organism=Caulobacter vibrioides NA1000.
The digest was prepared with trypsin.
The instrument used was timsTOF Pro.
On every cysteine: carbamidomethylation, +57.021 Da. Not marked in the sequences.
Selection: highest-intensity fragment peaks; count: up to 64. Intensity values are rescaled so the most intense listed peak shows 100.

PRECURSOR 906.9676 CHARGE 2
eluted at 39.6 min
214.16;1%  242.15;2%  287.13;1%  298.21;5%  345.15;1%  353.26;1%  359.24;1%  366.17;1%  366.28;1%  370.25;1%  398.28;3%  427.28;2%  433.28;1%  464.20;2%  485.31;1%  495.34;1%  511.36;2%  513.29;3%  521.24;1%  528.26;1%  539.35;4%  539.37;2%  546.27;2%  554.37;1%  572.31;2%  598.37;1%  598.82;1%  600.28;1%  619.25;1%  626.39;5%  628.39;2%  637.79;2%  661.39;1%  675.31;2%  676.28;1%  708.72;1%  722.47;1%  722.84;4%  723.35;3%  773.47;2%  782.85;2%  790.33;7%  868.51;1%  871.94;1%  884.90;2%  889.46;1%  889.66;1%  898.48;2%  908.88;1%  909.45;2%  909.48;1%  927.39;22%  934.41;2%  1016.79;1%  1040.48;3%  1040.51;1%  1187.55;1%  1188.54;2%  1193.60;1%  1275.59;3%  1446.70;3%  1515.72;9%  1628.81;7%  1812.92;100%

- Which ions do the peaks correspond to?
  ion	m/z
y4+	546.27
y5+ +E	675.31
y6+ +D	790.33
y7+ +H	927.39
y8+ +I	1040.48
y9+ +F	1187.55
y10++ +S	637.79
y12++ +GL	722.84
y13+ +A	1515.72
y14+ +L	1628.81
b3+ +ALL	298.21
b6+ +AGL	539.35
b7+ +S	626.39
y4-H2O+	528.26
a6+	511.36
parent+	1812.92
LAG internal	242.15

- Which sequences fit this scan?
  ALLAGLSFIHDEENQR (0.99)

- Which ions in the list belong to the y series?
  y4, y5, y6, y7, y8, y9, y10, y12, y13 and y14.